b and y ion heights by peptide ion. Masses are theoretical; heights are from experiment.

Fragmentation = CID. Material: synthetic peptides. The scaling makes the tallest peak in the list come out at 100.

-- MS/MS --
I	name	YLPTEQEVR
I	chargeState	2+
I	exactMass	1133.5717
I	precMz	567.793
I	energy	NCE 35
277.155[7] = b2
429.719[100] = y7^2+
531.289[2] = y4
660.331[1] = y5
761.379[1] = y6
858.432[32] = y7

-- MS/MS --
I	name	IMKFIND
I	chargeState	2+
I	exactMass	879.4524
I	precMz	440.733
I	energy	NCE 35
134.045[1] = y1
245.132[25] = b2
248.088[10] = y2
361.172[3] = y3
373.227[2] = b3
374.215[17] = b6^2+
384.191[2] = y6^2+
508.240[6] = y4
520.295[2] = b4
633.379[16] = b5
636.335[100] = y5
747.422[5] = b6
767.376[24] = y6

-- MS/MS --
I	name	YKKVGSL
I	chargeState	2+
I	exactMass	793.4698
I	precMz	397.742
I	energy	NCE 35
132.102[4] = y1
219.134[4] = y2
276.155[5] = y3
292.166[19] = b2
316.211[9] = y6^2+
332.195[7] = b6^2+
375.224[21] = y4
420.261[2] = b3
503.319[100] = y5
519.329[6] = b4
576.350[3] = b5
631.414[23] = y6
663.382[6] = b6

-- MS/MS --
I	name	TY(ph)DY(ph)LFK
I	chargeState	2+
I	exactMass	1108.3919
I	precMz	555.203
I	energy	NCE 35
294.181[14] = y2
325.651[2] = y4^2+
345.085[51] = b2
383.165[3] = y5^2+
407.265[35] = y3
460.112[13] = b3
504.679[16] = y6^2+
650.295[16] = y4
703.141[14] = b4
765.322[100] = y5
816.225[17] = b5
963.294[14] = b6
1008.352[17] = y6

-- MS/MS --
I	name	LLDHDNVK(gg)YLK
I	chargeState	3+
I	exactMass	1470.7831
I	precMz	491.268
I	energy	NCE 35
147.113[2] = y1
227.175[6] = b2
260.197[5] = y2
333.203[4] = y4^2+
342.202[1] = b3
354.669[2] = b6^2+
382.737[5] = y5^2+
404.203[3] = b7^2+
423.260[21] = y3
439.758[6] = y6^2+
479.261[6] = b4
525.272[9] = b8^2+
565.801[8] = y8^2+
594.288[7] = b5
606.804[7] = b9^2+
623.315[100] = y9^2+
663.346[11] = b10^2+
665.398[23] = y4
679.857[41] = y10^2+
708.331[10] = b6
764.466[1] = y5
807.400[10] = b7

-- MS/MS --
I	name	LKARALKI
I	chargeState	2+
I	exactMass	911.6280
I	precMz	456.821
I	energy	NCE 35
242.186[7] = b2
260.197[6] = y2
313.223[1] = b3
327.227[3] = b6^2+
373.281[2] = y3
391.274[100] = b7^2+
400.279[44] = y7^2+
469.325[3] = b4
540.362[21] = b5
600.419[2] = y5
653.446[21] = b6
671.456[25] = y6
781.541[3] = b7
799.551[5] = y7

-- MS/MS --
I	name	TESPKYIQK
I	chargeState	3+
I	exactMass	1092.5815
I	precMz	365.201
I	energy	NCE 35
147.113[2] = y1
231.098[16] = b2
272.142[2] = b5^2+
275.171[2] = y2
276.163[9] = y4^2+
318.130[2] = b3
340.211[5] = y5^2+
353.674[13] = b6^2+
388.255[3] = y3
388.737[10] = y6^2+
432.253[100] = y7^2+
474.245[3] = b8^2+
496.774[18] = y8^2+
551.319[5] = y4

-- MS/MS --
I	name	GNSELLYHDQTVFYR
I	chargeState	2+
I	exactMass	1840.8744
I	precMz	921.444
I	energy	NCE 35
338.182[4] = y2
457.722[2] = b8^2+
464.730[2] = y7^2+
485.251[21] = y3
501.230[3] = b5
533.259[8] = y8^2+
579.265[8] = b10^2+
584.319[9] = y4
614.314[8] = b6
614.791[6] = y9^2+
629.789[2] = b11^2+
671.333[6] = y10^2+
679.323[1] = b12^2+
685.367[9] = y5
727.875[24] = y11^2+
752.857[3] = b13^2+
777.378[6] = b7
792.396[8] = y12^2+
813.425[50] = y6
834.389[3] = b14^2+
835.912[23] = y13^2+
892.934[3] = y14^2+
914.437[12] = b8
928.452[29] = y7
1029.464[22] = b9
1065.511[100] = y8
1157.522[7] = b10
1228.575[100] = y9
1258.570[4] = b11
1341.659[34] = y10
1357.638[15] = b12
1454.743[10] = y11
1504.707[9] = b13
1667.770[6] = b14

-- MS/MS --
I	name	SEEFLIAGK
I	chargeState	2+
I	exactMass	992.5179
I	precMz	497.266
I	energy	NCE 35
204.134[7] = y2
217.082[36] = b2
275.171[26] = y3
324.708[1] = y6^2+
346.124[12] = b3
388.255[18] = y4
389.229[5] = y7^2+
453.750[11] = y8^2+
501.340[1] = y5
606.277[15] = b5
648.408[39] = y6
719.361[12] = b6
777.451[100] = y7
790.398[8] = b7
847.420[2] = b8
906.493[1] = y8

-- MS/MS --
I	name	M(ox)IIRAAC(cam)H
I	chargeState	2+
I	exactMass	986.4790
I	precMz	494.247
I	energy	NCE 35
156.077[44] = y1
261.127[10] = b2
301.178[5] = b5^2+
316.107[21] = y2
364.187[10] = y6^2+
374.211[8] = b3
387.145[13] = y3
416.712[18] = b7^2+
420.729[15] = y7^2+
458.182[28] = y4
530.312[10] = b4
601.349[10] = b5
614.283[18] = y5
672.386[51] = b6
727.367[36] = y6
832.417[100] = b7

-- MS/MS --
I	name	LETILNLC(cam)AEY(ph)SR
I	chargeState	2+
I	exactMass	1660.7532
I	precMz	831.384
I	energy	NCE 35
243.134[3] = b2
262.151[3] = y2
344.182[3] = b3
433.149[2] = y6^2+
457.266[25] = b4
489.691[6] = y7^2+
505.181[8] = y3
546.713[5] = y8^2+
570.350[35] = b5
603.255[10] = y9^2+
634.223[8] = y4
659.797[100] = y10^2+
684.393[19] = b6
705.260[13] = y5
710.321[34] = y11^2+
774.842[28] = y12^2+
797.477[36] = b7
865.291[19] = y6
957.507[7] = b8
978.375[14] = y7
1028.544[9] = b9
1092.418[25] = y8
1157.587[5] = b10
1205.502[14] = y9
1318.586[3] = y10
1400.617[2] = b11
1419.634[5] = y11
1487.649[7] = b12